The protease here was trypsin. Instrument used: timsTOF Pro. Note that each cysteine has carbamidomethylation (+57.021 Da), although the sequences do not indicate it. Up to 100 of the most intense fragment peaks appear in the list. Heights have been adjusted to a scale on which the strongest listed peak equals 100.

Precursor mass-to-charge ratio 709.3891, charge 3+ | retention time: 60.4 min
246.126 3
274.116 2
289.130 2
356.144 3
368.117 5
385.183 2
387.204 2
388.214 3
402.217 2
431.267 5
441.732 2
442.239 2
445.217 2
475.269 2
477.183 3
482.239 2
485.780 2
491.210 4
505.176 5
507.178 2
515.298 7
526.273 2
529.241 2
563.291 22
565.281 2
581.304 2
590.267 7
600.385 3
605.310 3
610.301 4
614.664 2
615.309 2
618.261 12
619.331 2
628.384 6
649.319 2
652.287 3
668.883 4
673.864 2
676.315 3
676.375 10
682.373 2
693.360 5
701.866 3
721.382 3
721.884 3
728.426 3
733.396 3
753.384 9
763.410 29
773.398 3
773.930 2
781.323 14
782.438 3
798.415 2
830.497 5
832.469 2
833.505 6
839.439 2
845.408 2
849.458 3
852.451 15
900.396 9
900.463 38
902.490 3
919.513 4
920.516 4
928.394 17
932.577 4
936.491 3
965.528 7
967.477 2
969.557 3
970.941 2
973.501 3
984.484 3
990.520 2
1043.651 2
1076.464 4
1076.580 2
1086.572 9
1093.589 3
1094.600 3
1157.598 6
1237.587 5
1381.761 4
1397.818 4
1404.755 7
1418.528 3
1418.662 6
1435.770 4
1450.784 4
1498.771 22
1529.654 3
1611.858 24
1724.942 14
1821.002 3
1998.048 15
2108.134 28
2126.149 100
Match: KCLLLGGNLASVHSLPQYR (confidence 99%)
Mods: only the fixed ones; Calculated mass: 2125.1466 Da; Explained intensity: 53%; Bonds covered: 12 of 18; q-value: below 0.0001; Measured neutral mass: 2125.145 Da; Residues the ladder does not order: G7-L9, S11-V12, P16-R19
Fragment assignments: parent = 2126.149; y7 = 900.463; y6 = 763.410; y15 = 1611.858; y14 = 1498.771; y4 = 563.291; y18 = 1998.048; y16 = 1724.942; y5 = 676.375; y9 = 1086.572; b4 = 515.298; y10 = 1157.598; b5 = 628.384; b14 = 1450.784; y17++ = 919.513; y17-NH3 = 1821.002; b15++ = 782.438; b9 = 969.557; y13++ isotope = 721.884; y13++ = 721.382; a5 = 600.385; b13++ = 682.373; b8-NH3 = 839.439; y7-H2O++ = 441.732; b3 = 402.217; internal CLL = 387.204; b15-NH3++ = 773.930; b2 = 289.130; b3-NH3 = 385.183; y18-H2O++ = 990.520; b13-NH3++ = 673.864